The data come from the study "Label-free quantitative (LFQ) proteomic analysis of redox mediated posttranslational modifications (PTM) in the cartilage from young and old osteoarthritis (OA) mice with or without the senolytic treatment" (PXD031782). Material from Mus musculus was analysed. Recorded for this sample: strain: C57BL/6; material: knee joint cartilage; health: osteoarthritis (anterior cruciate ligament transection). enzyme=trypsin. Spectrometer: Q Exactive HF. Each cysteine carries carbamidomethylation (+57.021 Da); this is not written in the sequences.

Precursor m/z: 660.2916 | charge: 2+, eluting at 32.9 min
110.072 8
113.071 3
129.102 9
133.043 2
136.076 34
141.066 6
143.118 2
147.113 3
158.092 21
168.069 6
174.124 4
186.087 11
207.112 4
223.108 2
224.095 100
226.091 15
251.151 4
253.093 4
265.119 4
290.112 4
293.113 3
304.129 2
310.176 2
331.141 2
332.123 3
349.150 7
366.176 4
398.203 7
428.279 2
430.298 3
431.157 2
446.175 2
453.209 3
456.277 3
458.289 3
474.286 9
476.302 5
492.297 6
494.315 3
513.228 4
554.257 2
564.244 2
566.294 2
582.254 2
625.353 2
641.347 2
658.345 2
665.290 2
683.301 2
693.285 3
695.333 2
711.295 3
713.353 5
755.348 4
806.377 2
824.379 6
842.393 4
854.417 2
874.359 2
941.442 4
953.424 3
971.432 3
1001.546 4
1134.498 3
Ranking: {"NAYEESLDHLE": "99%"}
Modified residues: none
Formula: C56H82N14O23
Precursor neutral mass: 1318.569 Da
Termini: one end was not made by the enzyme
What each peak is: {"Imm-H": 110.072, "Imm-Y": 136.076, "a2": 158.092, "b2": 186.087, "b3-H2O": 331.141, "b3-NH3": 332.123, "b3": 349.150, "internal-LDH": 366.176, "y3": 398.203, "internal-SLDH": 453.209, "y4": 513.228, "y6-H2O": 695.333, "y6": 713.353, "y7-H2O": 824.379, "y7": 842.393, "y8-H2O": 953.424, "y8": 971.432, "y9": 1134.498}